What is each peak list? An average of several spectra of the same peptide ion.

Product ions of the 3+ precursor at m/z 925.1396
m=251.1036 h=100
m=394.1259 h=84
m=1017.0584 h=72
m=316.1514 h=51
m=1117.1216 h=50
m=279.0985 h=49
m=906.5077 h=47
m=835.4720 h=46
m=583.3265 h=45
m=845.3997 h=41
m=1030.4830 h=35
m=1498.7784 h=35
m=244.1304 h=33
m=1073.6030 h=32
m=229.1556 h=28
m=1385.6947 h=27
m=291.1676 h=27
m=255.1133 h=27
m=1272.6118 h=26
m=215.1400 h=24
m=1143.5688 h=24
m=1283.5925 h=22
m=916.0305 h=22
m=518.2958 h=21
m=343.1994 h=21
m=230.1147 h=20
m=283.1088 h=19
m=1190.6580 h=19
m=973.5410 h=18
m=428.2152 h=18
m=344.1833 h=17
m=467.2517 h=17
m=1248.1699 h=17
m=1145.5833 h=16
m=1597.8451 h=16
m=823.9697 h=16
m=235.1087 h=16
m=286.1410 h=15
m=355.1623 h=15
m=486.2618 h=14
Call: DYDFSISDALRPLTSSVAGFLNLSGK
Conf.: 99%
Modified residues: none; Elemental formula: C124H193N31O41; Calculated mass: 2772.3970 Da; Order not shown by the fragments: D1-Y2, A9-L10, P12-V17, G19-L21, N22-L23, S24-K26
Peaks accounted for: 291.1676 y_3 | 518.2958 y_5 | 835.4720 y_8 | 906.5077 y_9 | 823.9697 y_16 2+ | 916.0305 y_18 2+ | 973.5410 y_19 2+ | 1017.0584 y_20 2+ | 1073.6030 y_21 2+ | 1117.1216 y_22 2+ | 1190.6580 y_23 2+ | 1248.1699 y_24 2+ | 279.0985 b_2 | 394.1259 b_3 | 1283.5925 b_11 | 251.1036 a_2 | 215.1400 int LT | 235.1087 int FS | 316.1514 int ISD | 486.2618 int PLTSS

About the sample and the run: The sample analysed here came from Escherichia coli. Precursor fragmentation: HCD.